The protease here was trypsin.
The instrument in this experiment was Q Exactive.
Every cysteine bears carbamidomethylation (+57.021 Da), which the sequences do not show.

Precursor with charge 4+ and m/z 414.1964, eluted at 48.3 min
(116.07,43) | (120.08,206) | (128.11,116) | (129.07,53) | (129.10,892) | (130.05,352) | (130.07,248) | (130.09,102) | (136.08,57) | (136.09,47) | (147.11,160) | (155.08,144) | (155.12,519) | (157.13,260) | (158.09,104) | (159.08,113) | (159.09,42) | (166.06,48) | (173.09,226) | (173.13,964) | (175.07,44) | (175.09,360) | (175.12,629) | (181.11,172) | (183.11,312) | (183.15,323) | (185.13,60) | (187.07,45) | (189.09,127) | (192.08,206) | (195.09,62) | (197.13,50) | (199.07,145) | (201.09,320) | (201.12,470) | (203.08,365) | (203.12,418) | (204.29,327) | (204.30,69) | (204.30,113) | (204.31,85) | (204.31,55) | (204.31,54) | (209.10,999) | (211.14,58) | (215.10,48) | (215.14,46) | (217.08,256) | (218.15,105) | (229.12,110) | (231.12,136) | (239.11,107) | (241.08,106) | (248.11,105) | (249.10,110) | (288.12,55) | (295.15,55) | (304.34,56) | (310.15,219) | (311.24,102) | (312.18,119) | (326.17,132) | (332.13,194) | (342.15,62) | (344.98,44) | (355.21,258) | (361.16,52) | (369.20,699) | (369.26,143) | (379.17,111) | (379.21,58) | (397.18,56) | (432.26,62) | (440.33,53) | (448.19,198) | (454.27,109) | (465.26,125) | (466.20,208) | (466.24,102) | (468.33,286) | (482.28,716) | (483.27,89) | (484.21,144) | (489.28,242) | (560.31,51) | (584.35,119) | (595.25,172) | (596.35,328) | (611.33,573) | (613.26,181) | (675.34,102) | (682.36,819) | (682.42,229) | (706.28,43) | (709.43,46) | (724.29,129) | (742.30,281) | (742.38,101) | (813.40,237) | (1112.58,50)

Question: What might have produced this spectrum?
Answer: AHTSSEEVMAELGHR
Match probability: 99%

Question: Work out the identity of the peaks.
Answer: y1-NH3 (158.09), y1 (175.12), a2 (181.11), b2 (209.10), y2-NH3 (295.15), b3 (310.15), y2 (312.18), int(MAE) (332.13), y3 (369.20), b4-H2O (379.17), b4 (397.18), y4-NH3 (465.26), b5-H2O (466.20), y4 (482.28), b5 (484.21), b6-H2O (595.25), y5 (611.33), b6 (613.26), y6 (682.36), b7-H2O (724.29), b7 (742.30), y7 (813.40)

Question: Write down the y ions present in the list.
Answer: y1, y2, y3, y4, y5, y6 and y7.

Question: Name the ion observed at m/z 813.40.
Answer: The signal at m/z 813.40 corresponds to y7, namely the last 7 residues (MAELGHR), charge 1+.